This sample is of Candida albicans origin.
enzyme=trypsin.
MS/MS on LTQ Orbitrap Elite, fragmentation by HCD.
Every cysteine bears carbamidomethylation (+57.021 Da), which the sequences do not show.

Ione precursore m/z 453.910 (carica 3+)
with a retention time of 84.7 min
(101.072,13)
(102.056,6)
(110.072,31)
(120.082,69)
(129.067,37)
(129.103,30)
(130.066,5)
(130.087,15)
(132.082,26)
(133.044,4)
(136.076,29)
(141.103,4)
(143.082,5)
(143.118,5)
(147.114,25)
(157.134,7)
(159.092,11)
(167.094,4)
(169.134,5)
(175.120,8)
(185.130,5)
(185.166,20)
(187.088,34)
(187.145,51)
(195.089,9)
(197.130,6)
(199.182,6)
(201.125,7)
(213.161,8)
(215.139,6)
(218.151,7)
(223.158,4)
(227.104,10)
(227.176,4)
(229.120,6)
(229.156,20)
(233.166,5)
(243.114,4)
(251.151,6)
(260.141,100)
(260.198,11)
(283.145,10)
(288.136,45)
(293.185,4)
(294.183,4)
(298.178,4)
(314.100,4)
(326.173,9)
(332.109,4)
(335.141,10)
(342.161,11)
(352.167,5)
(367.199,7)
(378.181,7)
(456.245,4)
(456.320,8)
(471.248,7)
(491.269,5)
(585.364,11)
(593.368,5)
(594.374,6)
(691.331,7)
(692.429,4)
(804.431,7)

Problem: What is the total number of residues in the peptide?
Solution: It contains 12 residues.

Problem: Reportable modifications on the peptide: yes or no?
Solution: Modifications to report: none.

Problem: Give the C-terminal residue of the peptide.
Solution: It is lysine (K).

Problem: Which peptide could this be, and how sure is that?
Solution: TLFGHLAEICAK (secure)

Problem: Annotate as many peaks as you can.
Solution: 147.11 y1 +K, 218.15 y2 +A, 378.18 y3 +C, 491.27 y4 +I, 804.43 y7 +LAE, 471.25 y8^2 +H, 215.14 b2 +TL, 129.10 y1-H2O, 130.09 y1-NH3, 201.13 y2-NH3, 197.13 b2-H2O, 187.15 a2, 102.06 immonium E, 110.07 immonium H, 120.08 immonium F, 133.04 immonium C(cam)

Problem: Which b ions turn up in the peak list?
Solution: b2.

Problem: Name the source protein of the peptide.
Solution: Protein GVP36 (CAALFM_C111120CA, Q59WJ7), residues 175 to 186.

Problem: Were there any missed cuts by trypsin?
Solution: None present.

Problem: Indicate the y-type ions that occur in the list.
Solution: y1, y2, y3, y4, y7 and y8.